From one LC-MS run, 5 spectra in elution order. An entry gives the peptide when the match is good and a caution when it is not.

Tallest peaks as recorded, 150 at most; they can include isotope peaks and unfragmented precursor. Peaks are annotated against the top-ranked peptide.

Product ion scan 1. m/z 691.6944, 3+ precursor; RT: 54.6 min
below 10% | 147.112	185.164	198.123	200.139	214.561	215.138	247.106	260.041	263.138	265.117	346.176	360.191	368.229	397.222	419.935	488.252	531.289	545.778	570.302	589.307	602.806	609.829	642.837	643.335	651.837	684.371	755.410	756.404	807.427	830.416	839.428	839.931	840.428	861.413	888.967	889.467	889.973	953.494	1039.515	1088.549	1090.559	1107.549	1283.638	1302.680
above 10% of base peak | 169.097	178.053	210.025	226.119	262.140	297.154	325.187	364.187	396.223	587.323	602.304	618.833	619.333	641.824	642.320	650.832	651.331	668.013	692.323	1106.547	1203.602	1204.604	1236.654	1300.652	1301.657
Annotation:
- 650.832: y11++
- 651.331: y11++ isotope
- 1300.652: y11
- 226.119: PQ internal
- 297.154: b3
- 641.824: y11-H2O++
- 325.187: PQV internal
- 1301.657: y11 isotope
- 396.223: b4
- 262.140: y2
- 618.833: y11-CH4SO++
- 642.320: y11-H2O++ isotope
- 169.097: b2
- 1236.654: y11-CH4SO
- 364.187: VYT internal
- 619.333: y11-CH4SO++ isotope
- 602.304: y10++
- 668.013: y17+++
- 1203.602: y10
- 888.967: y15++
- 839.428: y14++
- 651.837: y11++ 2nd isotope
- 368.229: a4
- 889.467: y15++ isotope
- 755.410: b7-H2O
- 265.117: YT internal
- 602.806: y10++ isotope
- 839.931: y14++ isotope
- 840.428: y14++ 2nd isotope
- 247.106: YT-H2O internal
- 346.176: VYT-H2O internal
- 200.139: AK internal
- 263.138: VY internal
- 1283.638: y11-NH3
- 807.427: y14-CH4SO++
- 488.252: y8-H2O++
- 215.138: TI internal
- 570.302: y10-CH4SO++
- 830.416: y14-H2O++
- 1090.559: y9
- 889.973: y15++ 2nd isotope
- 545.778: y9++
- 147.112: y1
- 198.123: PQ-CO internal
What it could be: {"APQVYTIPP[Oxidation]PKEQM[Oxidation]AKDK": 0.20, "APQVYTIPPP[Oxidation]KEQM[Oxidation]AKDK": 0.15}
Too few site-determining ions to place the modification firmly.

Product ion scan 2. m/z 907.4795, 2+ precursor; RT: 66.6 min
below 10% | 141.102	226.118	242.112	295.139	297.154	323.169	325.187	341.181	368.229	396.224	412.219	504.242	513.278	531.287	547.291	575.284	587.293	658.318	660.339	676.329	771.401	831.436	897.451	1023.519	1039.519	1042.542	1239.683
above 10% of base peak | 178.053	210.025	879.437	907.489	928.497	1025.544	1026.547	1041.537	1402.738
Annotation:
- 1025.544: y9
- 1026.547: y9 isotope
- 928.497: y8
- 1402.738: y12
- 1239.683: y11
- 658.318: b6-H2O
- 412.219: b4
- 341.181: P[Oxidation]QV internal
- 771.401: b7-H2O
- 676.329: b6
- 242.112: P[Oxidation]Q internal
- 831.436: y7
- 547.291: a5
- 504.242: P[Oxidation]QVY internal
- 513.278: y9++
- 575.284: b5
- 295.139: b3-H2O
What it could be: {"AP[Oxidation]QVYTIPPPKEQMAK": 0.35}

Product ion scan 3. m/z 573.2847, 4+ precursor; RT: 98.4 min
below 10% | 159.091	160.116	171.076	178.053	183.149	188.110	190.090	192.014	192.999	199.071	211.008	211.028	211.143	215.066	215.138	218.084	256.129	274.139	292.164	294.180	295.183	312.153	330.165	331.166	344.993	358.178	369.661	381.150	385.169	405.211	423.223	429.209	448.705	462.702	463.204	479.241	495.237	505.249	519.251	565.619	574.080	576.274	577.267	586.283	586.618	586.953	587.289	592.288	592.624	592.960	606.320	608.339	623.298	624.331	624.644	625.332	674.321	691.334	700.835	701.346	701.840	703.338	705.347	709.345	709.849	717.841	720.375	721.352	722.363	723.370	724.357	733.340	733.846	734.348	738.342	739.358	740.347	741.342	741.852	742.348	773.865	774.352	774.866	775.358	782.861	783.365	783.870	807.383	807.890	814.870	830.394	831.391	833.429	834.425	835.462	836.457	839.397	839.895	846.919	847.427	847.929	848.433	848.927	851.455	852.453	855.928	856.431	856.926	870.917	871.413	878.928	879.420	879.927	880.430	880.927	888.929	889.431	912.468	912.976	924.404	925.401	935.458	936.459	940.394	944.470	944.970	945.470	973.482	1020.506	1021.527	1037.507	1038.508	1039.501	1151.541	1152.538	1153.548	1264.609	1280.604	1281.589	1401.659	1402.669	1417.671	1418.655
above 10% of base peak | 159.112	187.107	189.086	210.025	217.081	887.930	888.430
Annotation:
- 159.112: a2
- 187.107: b2
- 888.430: y14++ isotope
- 887.930: y14++
- 879.420: y14-NH3++
- 294.180: y2
- 888.929: y14++ 2nd isotope
- 879.927: y14-NH3++ isotope
- 856.431: y14-CH4SO++ isotope
- 159.091: W immonium
- 160.116: a2 isotope
- 855.928: y14-CH4SO++
- 330.165: SEL internal
- 423.223: y3
- 358.178: PIM[Oxidation] internal
- 405.211: y3-H2O
- 878.928: y14-H2O++
- 880.430: y14-NH3++ 2nd isotope
- 835.462: y7
- 944.970: y15++ isotope
- 608.339: y5
- 592.288: y14+++
- 889.431: y14++ 3rd isotope
- 783.365: y12++ isotope
- 709.345: y11++
- 592.624: y14+++ isotope
- 944.470: y15++
- 782.861: y12++
- 623.298: b16+++
- 880.927: y14-NH3++ 3rd isotope
- 274.139: b3
- 839.397: y13++
- 856.926: y14-CH4SO++ 2nd isotope
- 256.129: b3-H2O
- 385.169: b4-H2O
- 945.470: y15++ 2nd isotope
- 774.352: y12-NH3++
- 705.347: y6-NH3
- 1417.671: y11
- 912.468: y15-CH4SO++
- 935.458: y15-H2O++
- 592.960: y14+++ 2nd isotope
- 783.870: y12++ 2nd isotope
- 429.209: NGKE internal
- 709.849: y11++ isotope
- 700.835: y11-NH3++
- 312.153: SEL-H2O internal
- 912.976: y15-CH4SO++ isotope
- 839.895: y13++ isotope
- 295.183: y2 isotope
- 188.110: b2 isotope
- 331.166: SEL internal isotope
- 773.865: y12-H2O++
- 830.394: y13-H2O++
What it could be: {"SVSELPIM[Oxidation]H[Oxidation]QDWLNGKEFK": 0.40, "SVSELPIM[Oxidation]HQDW[Oxidation]LNGKEFK": 0.15}
Too few site-determining ions to place the modification firmly.

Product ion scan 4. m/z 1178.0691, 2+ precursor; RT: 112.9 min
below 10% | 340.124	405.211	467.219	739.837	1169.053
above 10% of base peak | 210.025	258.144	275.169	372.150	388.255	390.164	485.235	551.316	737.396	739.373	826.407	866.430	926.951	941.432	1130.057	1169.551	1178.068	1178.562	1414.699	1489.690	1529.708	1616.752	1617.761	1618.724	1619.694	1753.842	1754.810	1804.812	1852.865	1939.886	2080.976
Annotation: -
What it could be: unknown

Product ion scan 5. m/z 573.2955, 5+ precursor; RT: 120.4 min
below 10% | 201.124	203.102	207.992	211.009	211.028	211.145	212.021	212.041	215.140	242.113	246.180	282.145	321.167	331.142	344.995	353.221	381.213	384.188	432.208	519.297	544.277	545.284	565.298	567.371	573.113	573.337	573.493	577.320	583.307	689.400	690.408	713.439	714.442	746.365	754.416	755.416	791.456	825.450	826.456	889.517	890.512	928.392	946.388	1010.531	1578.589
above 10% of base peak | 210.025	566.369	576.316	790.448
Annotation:
- 790.448: y7
- 576.316: y5
- 544.277: PPSVY internal
- 791.456: y7 isotope
- 689.400: y6
- 583.307: b6
- 577.320: y5 isotope
- 889.517: y8
- 203.102: b2
- 282.145: b3-H2O
- 331.142: LGC[Carbamidomethyl] internal
- 690.408: y6 isotope
- 381.213: PPSV internal
- 519.297: y4
- 384.188: PGSAA internal
- 746.365: b7
- 242.113: PGS internal
- 565.298: b6-H2O
- 246.180: y2
- 545.284: PPSVY internal isotope
What it could be: {"TTPPSVYPLAPGSAAQTN[Deamidated]SMVTLGC[Carbamidomethyl]LVK via the M+1 peak": 0.65, "TTPPSVYPLAPGSAAQ[Deamidated]TNSMVTLGC[Carbamidomethyl]LVK via the M+1 peak": 0.15, "TTPPSVYPLAPGSAAQTNSMVTLGC[Carbamidomethyl]LVK via the M+2 peak": 0.05}
Deamidation and a 13C precursor both add about 1 Da.

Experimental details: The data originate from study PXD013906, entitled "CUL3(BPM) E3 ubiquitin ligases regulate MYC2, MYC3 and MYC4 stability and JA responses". Sample organism: Arabidopsis thaliana. Conditions of this sample: material: seedlings; genotype: 35S:GFP-BPM6 overexpression; extract: co-immunoprecipitation. Protein digestion was performed with trypsin. Acquired on Q Exactive.